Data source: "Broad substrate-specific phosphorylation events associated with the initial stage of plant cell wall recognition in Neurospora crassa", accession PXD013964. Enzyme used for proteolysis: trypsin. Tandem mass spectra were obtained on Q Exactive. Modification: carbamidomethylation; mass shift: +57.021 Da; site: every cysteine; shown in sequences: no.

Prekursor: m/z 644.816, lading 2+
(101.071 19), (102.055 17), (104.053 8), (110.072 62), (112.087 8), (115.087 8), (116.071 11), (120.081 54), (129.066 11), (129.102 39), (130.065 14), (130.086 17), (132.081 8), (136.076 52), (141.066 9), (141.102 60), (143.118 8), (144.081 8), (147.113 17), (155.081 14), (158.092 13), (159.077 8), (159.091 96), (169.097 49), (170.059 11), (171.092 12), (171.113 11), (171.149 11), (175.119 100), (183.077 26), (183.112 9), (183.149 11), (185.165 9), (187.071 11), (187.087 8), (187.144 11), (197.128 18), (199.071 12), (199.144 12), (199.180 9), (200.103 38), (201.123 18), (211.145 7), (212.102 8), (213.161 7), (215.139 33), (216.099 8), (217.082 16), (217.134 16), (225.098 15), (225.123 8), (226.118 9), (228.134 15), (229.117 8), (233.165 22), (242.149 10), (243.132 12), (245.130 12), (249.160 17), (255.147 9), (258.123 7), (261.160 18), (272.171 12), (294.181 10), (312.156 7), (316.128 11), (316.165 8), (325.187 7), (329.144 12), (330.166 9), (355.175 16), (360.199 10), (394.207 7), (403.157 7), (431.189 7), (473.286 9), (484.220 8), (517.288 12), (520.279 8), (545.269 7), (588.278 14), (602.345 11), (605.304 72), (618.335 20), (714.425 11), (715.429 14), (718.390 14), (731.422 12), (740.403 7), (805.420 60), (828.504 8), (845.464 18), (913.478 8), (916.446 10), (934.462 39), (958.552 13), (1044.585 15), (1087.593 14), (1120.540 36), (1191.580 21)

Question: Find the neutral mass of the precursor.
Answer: Computed: 1287.617 Da. Method: (m/z − 1.00728) × 2.

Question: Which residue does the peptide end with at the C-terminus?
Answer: R (arginine).

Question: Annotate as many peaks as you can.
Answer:
102.055,imm E
112.087,imm R-NH3
120.081,imm F
141.102,a2
158.092,y1-NH3
159.091,imm W
169.097,b2
175.119,y1
312.156,internal-ESL-H2O
316.165,internal-PFA
330.166,internal-ESL
355.175,b3
394.207,y7-H2O++
431.189,internal-PFAD
484.220,b4
588.278,y5-NH3
605.304,y5
718.390,y6
805.420,y7
916.446,y8-H2O
934.462,y8
1120.540,y9
1191.580,y10

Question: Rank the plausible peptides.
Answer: PAWESLPFADR
ID confidence: 99%

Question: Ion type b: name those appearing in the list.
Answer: b2, b3 and b4.

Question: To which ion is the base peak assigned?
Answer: The ion y1 accounts for m/z 175.119: the last residue (R), charge 1+.

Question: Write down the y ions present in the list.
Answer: y1, y5, y6, y7, y8, y9 and y10.